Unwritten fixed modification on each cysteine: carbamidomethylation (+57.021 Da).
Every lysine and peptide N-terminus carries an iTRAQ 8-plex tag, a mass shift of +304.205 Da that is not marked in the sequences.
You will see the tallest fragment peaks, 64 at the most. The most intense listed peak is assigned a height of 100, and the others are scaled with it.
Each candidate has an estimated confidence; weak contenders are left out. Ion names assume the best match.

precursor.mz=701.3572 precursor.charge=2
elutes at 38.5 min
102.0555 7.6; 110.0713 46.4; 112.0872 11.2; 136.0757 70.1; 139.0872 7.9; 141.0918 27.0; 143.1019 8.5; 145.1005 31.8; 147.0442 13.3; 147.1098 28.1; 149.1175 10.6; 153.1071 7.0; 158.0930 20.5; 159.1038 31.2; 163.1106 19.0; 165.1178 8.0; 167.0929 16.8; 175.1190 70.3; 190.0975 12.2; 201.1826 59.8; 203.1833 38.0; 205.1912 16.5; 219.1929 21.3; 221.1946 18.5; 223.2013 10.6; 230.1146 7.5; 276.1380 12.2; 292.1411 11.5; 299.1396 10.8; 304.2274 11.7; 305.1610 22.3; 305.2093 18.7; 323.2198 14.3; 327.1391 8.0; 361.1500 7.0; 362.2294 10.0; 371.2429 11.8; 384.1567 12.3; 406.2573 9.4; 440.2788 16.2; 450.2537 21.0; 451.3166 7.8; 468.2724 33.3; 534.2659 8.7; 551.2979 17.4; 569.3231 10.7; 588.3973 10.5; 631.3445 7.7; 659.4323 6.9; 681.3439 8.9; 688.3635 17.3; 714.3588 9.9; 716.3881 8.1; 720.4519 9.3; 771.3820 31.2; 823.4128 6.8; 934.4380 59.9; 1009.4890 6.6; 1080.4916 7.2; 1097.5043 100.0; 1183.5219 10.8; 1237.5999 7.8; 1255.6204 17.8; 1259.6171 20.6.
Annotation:
- y1, 175.1190
- Y immonium, 136.0757
- y8, 934.4380
- b1, 468.2724
- y7, 771.3820
- y2-17, 305.1610
- y4, 450.2537
- y1-17, 158.0930
- y5, 551.2979
- b3, 688.3635
- a1, 440.2788
- YGY internal, 384.1567
- R-17 immonium, 112.0872
- y6, 714.3588
- y5-17, 534.2659
- b2, 631.3445
- TGA internal, 230.1146
- b6, 1009.4890
Interpretation: YYGYTGAFR
How sure: confident, 99%
Next best: none
Elemental formula: C60[13C]7H92N15[15N]O17 | Mass error: -2.4 ppm | Intensity explained: 36% | Cleavages seen: 7 of 8 | Residues the ladder does not order: A7-F8

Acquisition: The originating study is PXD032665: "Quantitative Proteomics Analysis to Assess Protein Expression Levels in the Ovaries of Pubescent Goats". Sample species: Capra hircus. Sample details: strain: Anhui white goat; material: ovary; itraq mix: prepubertal and pubertal ovaries. Digestion protease: trypsin. The mass spectrometer used for acquisition was Q Exactive HF.